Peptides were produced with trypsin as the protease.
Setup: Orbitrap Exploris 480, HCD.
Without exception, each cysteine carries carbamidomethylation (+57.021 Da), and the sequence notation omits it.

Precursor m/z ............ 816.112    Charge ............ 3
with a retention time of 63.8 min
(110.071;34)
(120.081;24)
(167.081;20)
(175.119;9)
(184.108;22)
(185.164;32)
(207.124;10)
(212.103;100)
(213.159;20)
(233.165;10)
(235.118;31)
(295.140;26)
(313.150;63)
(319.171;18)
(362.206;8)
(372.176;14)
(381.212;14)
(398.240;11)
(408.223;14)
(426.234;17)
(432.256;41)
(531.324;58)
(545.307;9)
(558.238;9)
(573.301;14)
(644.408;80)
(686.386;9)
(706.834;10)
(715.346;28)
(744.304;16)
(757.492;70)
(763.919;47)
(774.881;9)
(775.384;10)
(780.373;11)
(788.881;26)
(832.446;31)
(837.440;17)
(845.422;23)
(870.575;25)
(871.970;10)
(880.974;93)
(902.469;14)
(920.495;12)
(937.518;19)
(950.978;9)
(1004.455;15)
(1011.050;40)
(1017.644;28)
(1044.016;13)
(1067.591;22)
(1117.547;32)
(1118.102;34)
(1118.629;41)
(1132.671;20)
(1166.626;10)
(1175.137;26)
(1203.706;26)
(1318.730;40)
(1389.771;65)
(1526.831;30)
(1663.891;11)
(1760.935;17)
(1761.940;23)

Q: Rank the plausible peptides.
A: PNTLFLPHHADADFLLLVLSGR, high, 99%

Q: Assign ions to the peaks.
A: 175.119: y1 +R | 319.171: y3 +SG | 432.256: y4 +L | 531.324: y5 +V | 644.408: y6 +L | 757.492: y7 +L | 870.575: y8 +L | 1017.644: y9 +F | 1132.671: y10 +D | 1203.706: y11 +A | 1318.730: y12 +D | 1389.771: y13 +A | 1526.831: y14 +H | 763.919: y14(2+) | 1663.891: y15 +H | 832.446: y15(2+) | 1760.935: y16 +P | 880.974: y16(2+) | 937.518: y17(2+) +L | 1011.050: y18(2+) +F | 1067.591: y19(2+) +L | 1175.137: y21(2+) +NT | 212.103: b2 +PN | 313.150: b3 +T | 426.234: b4 +L | 573.301: b5 +F | 686.386: b6 +L | 920.495: b8 +PH | 715.346: b13(2+) | 788.881: b14(2+) +F | 845.422: b15(2+) +L | 871.970: y16-18(2+) | 1166.626: y21-17(2+) | 295.140: b3-18 | 408.223: b4-18 | 706.834: b13-17(2+) | 780.373: b14-17(2+) | 184.108: a2 | 398.240: a4 | 545.307: a5 | 185.164: internal-LV-28 | 207.124: internal-PH-28 | 213.159: internal-LV | 235.118: internal-PH | 362.206: internal-TLF | 372.176: internal-PHH | 558.238: internal-PHHAD | 110.071: immonium H | 120.081: immonium F | 1761.940: y16+i

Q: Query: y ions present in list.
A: y1, y3, y4, y5, y6, y7, y8, y9, y10, y11, y12, y13, y14, y15, y16, y17, y18, y19 and y21.

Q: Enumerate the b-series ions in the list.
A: b2, b3, b4, b5, b6, b8, b13, b14 and b15.

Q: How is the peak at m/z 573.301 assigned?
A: m/z 573.301 is b5: the first 5 residues (PNTLF), charge 1+.

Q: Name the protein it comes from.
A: Cupin type-1 domain-containing protein (GLYMA_10G246500, A0A0R0HYM3, Glycine max), residues 239 to 260.